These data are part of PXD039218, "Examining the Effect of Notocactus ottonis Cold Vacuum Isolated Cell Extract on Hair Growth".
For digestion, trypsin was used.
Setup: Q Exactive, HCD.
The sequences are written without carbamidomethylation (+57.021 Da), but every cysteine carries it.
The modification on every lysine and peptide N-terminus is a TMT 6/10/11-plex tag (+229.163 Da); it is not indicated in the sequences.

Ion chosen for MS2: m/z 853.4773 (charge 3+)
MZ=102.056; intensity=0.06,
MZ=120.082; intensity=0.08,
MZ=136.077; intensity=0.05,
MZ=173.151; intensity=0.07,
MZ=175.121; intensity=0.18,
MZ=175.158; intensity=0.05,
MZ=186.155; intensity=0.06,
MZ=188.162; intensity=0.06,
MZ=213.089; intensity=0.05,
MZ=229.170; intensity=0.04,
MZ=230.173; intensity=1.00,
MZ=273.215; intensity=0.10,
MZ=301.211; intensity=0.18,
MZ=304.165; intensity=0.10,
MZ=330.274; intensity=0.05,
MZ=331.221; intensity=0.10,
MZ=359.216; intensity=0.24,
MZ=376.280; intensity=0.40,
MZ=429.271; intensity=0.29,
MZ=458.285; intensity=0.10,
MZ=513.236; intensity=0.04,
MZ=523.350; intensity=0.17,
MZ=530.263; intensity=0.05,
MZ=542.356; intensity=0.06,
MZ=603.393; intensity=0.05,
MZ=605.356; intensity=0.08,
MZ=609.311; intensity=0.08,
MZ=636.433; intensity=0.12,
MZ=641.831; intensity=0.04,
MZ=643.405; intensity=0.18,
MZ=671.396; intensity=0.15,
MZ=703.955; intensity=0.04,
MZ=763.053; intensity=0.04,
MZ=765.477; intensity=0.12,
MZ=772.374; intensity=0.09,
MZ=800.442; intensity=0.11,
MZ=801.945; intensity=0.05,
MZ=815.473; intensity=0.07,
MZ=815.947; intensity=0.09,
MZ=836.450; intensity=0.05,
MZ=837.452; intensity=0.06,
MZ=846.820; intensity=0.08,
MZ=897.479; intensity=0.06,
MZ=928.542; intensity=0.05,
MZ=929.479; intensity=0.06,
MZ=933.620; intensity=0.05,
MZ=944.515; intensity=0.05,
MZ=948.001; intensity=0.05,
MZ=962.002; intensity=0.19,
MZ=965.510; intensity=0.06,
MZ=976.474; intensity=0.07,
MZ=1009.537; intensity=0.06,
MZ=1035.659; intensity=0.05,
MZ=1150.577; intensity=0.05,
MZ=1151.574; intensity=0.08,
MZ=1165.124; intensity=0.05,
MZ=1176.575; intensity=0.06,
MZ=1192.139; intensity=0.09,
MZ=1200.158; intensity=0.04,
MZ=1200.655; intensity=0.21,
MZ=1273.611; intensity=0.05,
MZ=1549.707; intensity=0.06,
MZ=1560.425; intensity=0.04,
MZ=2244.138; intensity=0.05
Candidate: AQLEEETNEKYEIFK
Probability: 99%
PTMs: only the fixed ones
Molecular formula: C107[13C]12H187N22[15N]3O36
Monoisotopic mass: 2557.3884 Da
Precursor error: +8.5 ppm
Share of listed intensity explained: 56%
Cleavages seen: 12 of 14
Neutral mass: 2557.410 Da
Residues the ladder does not order: T7-E9
Assignments: 230.17 = intact tag; 376.28 = y1; 429.27 = b2; 962.00 = b12++; 643.41 = y6++; 301.21 = b1; 523.35 = y2; 671.40 = b4; 636.43 = y3; 765.48 = y4; 800.44 = b5; 273.22 = a1; 815.95 = b10++; 120.08 = imm F; 815.47 = y9++; 929.48 = b6; 897.48 = b11++; 102.06 = imm E; 1009.54 = b13-H2O++; 542.36 = b3; 928.54 = y5; 944.52 = y11++; 1273.61 = b9; 136.08 = imm Y